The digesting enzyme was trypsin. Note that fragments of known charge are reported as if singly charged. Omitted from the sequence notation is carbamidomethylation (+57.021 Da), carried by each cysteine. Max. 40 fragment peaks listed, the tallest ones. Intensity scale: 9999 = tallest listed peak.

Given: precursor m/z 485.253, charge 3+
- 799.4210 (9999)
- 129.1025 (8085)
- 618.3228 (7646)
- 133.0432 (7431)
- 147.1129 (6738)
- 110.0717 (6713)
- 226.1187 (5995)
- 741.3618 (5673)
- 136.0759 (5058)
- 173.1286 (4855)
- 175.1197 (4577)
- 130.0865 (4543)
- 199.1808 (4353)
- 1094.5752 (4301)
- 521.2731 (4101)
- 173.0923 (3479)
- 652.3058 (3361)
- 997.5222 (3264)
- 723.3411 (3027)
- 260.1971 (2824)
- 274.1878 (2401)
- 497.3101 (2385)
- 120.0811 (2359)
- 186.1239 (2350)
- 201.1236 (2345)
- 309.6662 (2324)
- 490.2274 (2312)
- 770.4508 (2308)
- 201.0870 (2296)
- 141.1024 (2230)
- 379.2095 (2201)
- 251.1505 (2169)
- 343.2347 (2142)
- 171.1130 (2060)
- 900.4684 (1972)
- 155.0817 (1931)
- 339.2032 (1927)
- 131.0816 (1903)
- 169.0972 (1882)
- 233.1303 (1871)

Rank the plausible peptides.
{"HLQTGDALPPYGGK": "high"}

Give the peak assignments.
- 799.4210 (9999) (?)
- 129.1025 (8085) (y1-H2O)
- 618.3228 (7646) (y6)
- 133.0432 (7431) (?)
- 147.1129 (6738) (y1)
- 110.0717 (6713) (Imm-H)
- 226.1187 (5995) (?)
- 741.3618 (5673) (?)
- 136.0759 (5058) (Imm-Y)
- 173.1286 (4855) (?)
- 175.1197 (4577) (?)
- 130.0865 (4543) (y1-NH3)
- 199.1808 (4353) (?)
- 1094.5752 (4301) (?)
- 521.2731 (4101) (y5)
- 173.0923 (3479) (?)
- 652.3058 (3361) (b6)
- 997.5222 (3264) (?)
- 723.3411 (3027) (b7)
- 260.1971 (2824) (?)
- 274.1878 (2401) (?)
- 497.3101 (2385) (?)
- 120.0811 (2359) (?)
- 186.1239 (2350) (y2-H2O)
- 201.1236 (2345) (?)
- 309.6662 (2324) (y6++)
- 490.2274 (2312) (?)
- 770.4508 (2308) (?)
- 201.0870 (2296) (?)
- 141.1024 (2230) (?)
- 379.2095 (2201) (b3)
- 251.1505 (2169) (b2)
- 343.2347 (2142) (?)
- 171.1130 (2060) (?)
- 900.4684 (1972) (?)
- 155.0817 (1931) (?)
- 339.2032 (1927) (?)
- 131.0816 (1903) (y3++)
- 169.0972 (1882) (?)
- 233.1303 (1871) (?)

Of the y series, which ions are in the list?
y1, y3, y5 and y6.

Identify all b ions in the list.
b2, b3, b6 and b7.

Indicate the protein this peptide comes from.
Glutathione S-transferase GST omega1 (SFRICE010915.2, A0A2H1WH63, Spodoptera frugiperda), residues 5 to 18.